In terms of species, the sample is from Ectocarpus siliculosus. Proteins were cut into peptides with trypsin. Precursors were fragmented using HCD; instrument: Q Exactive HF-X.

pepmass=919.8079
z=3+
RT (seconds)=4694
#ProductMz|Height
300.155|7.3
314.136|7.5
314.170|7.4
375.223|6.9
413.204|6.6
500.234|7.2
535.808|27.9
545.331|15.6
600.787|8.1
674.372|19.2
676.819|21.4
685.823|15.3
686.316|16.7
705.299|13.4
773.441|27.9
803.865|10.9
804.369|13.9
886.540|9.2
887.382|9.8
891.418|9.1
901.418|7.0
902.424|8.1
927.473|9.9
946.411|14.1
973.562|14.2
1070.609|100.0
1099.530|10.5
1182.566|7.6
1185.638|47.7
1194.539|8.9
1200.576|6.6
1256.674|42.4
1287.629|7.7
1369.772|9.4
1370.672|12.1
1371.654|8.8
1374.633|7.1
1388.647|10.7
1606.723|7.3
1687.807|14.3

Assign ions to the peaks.
y3 375.22 | y5 545.33 | y6 674.37 | y7 773.44 | y9 973.56 | y10 1070.61 | y10(2+) 535.81 | y11 1185.64 | y12 1256.67 | y13 1369.77 | b3 314.17 | b5 500.23 | b9 927.47 | b11 1099.53 | b12 1200.58 | b12(2+) 600.79 | b14 1388.65 | b17 1687.81 | b12-H2O 1182.57 | b14-H2O(2+) 685.82 | b14-NH3(2+) 686.32 | internal LAD 300.16 | internal DPSI 413.20

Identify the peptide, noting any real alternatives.
IAEGEADKLGDTSTLADPSIVEGLVEK [secure]

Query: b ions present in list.
b3, b5, b9, b11, b12, b14 and b17.

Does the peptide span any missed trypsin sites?
1, C-terminal to K8.